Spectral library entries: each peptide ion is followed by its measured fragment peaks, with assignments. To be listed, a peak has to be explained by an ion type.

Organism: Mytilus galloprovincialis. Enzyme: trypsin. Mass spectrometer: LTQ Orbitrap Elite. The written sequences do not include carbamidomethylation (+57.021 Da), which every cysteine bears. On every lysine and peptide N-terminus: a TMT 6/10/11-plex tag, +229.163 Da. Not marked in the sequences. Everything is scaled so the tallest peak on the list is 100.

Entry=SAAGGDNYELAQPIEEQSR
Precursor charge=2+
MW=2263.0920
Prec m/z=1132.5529
#Product m/z	I(rel)	assignment
136.076	17	imm Y
158.093	11	y1-NH3
175.119	20	y1
183.149	26	internal-PI-CO
211.144	17	internal-PI
230.170	83	whole tag
243.134	6	internal-EL
245.124	10	y2-NH3
262.151	7	y2
289.207	46	a1
317.202	62	b1
340.186	27	internal-PIE
360.244	29	a2
387.150	11	internal-EEQ
388.239	48	b2
390.209	35	y3
431.282	17	a3
459.276	24	b3
469.229	13	internal-PIEE
516.297	17	b4
519.250	29	y4
597.287	10	internal-PIEEQ
688.347	56	b6
802.388	63	b7
841.402	23	y7-NH3
858.431	84	y7
937.452	15	a8
965.448	13	b8
986.485	13	y8
1057.525	44	y9
1066.494	18	a9
1094.493	100	b9
1207.578	12	b10
1278.610	18	b11
1576.745	37	y13
Confidence in the match: 99%

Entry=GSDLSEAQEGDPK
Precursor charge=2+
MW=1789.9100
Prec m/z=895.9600
#Product m/z	I(rel)	assignment
230.170	32	whole tag
259.195	3	a1
287.190	4	b1
346.229	4	a2
376.274	9	y1
473.327	100	y2
489.249	41	b3
602.333	10	b4
645.376	6	y4
661.371	5	a5
689.362	9	b5
790.411	7	a6
800.399	3	b6-H2O
818.406	21	b6
889.444	8	b7
902.468	3	y6
989.505	4	a8
1017.496	8	b8
1146.538	7	b9
1318.593	11	b11
Confidence in the match: 99%

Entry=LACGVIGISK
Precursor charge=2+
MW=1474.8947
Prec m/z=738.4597
#Product m/z	I(rel)	assignment
133.044	2	imm C(cam)
230.172	100	whole tag
289.098	7	internal-ACG
315.261	26	a1
317.130	6	internal-CGV
343.256	30	b1
376.278	17	y1
386.299	5	a2
388.167	5	internal-ACGV
414.294	17	b2
430.214	2	internal-CGVI
463.310	23	y2
546.331	6	a3
574.325	13	b3
576.395	5	y3
603.351	3	a4
631.346	33	b4
633.417	24	y4
702.422	28	a5
730.416	31	b5
746.501	19	y5
815.504	5	a6
843.501	15	b6
845.568	3	y6
900.522	18	b7
902.595	7	y7
985.612	3	a8
1013.602	6	b8
1062.623	5	y8
1133.661	4	y9
1475.909	12	p
Confidence in the match: 99%